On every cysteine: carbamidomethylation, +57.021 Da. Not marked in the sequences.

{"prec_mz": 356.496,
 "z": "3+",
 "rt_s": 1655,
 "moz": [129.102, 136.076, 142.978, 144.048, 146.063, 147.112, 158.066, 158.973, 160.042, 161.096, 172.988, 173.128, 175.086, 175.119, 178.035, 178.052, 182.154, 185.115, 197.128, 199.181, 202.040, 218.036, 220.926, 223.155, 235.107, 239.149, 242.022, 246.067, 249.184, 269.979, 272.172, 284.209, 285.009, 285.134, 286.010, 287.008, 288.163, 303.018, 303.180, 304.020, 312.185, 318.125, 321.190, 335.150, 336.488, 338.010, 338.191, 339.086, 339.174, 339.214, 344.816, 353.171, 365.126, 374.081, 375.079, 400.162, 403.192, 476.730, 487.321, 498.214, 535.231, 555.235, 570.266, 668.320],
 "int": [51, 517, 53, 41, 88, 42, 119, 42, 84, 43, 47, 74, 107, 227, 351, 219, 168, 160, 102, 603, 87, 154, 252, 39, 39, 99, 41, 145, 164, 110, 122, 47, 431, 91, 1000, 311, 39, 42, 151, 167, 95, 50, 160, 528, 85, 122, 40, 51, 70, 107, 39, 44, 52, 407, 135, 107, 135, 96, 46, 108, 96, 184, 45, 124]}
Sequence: DFHIGYCR, 0.99
Chemical formula: C47H66N14O13S
Theoretical neutral mass: 1066.4654 Da
Cleavages seen: 7 of 7
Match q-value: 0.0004
Source protein: Cytochrome b5 domain-containing protein (DDB_G0270752, Q55C71)
Location: 159-166
Protein's organism: Dictyostelium discoideum
Peak identities: 175.119 -> y1; 335.150 -> y2; 498.214 -> y3; 555.235 -> y4; 668.320 -> y5; 403.192 -> y6++; 476.730 -> y7++; 400.162 -> b3; 570.266 -> b5; 318.125 -> y2-NH3; 235.107 -> a2; 136.076 -> Imm-Y

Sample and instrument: The sample is from Dictyostelium discoideum. Conditions of this sample: strain: AX3; genotype: wild type; treatment: immunoprecipitation with anti-O-Ser-fucose antibody; extract: anti-FOS immunoprecipitate. Peptides were produced with trypsin as the protease. Setup: Q Exactive Plus, HCD.